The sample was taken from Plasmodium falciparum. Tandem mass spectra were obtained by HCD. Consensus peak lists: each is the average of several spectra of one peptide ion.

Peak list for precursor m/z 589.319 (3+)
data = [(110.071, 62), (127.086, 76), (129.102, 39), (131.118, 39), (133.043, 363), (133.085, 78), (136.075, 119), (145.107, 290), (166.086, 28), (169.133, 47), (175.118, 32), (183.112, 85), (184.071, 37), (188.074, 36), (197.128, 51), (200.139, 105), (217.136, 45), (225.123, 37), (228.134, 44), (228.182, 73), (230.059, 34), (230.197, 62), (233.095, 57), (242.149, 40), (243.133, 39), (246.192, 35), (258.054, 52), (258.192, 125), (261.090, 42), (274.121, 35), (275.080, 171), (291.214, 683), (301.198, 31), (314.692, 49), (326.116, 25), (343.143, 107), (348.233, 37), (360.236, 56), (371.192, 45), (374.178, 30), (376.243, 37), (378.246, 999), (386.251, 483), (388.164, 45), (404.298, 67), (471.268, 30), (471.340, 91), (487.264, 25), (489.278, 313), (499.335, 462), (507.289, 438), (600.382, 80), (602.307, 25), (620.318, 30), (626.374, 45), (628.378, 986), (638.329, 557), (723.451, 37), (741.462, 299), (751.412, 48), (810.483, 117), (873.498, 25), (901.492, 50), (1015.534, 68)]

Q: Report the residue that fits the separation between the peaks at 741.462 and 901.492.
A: Gap: 160.030 | Match: cysteine (C) with carbamidomethylation | Residue mass: 160.031

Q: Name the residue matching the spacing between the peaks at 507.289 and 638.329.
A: Delta = 131.040; match: methionine (M) (residue mass 131.040).

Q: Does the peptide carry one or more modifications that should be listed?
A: Yes, it bears an iTRAQ 4-plex tag on the N-terminus, carbamidomethylation on C6 and an iTRAQ 4-plex tag on K12.

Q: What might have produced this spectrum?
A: (+144.10)-IQLELC(+57.02)NIMESK(+144.10)
Chance of being right: 99%

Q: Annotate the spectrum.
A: 133.043: imm. C(cam); 145.107: cleaved tag; 200.139: int NI-CO; 225.123: int LE-H2O; 228.134: int NI; 230.197: a1; 233.095: int ME-CO; 242.149: int QL; 243.133: int LE; 258.192: b1; 261.090: int ME; 274.121: int LC(+57.02); 275.080: int C(+57.02)N; 291.214: y1; 360.236: y2-H2O; 371.192: int QLE; 374.178: int IME; 378.246: y2; 386.251: b2; 388.164: int LC(+57.02)N; 471.340: a3; 489.278: y3-H2O; 499.335: b3; 507.289: y3; 600.382: a4; 620.318: y4-H2O; 628.378: b4; 638.329: y4; 723.451: b5-H2O; 741.462: b5; 751.412: y5; 873.498: a6; 901.492: b6; 1015.534: b7

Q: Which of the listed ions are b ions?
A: b1, b2, b3, b4, b5, b6 and b7.

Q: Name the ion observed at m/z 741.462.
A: m/z 741.462 represents b5, namely the first 5 residues (IQLEL), charge 1+.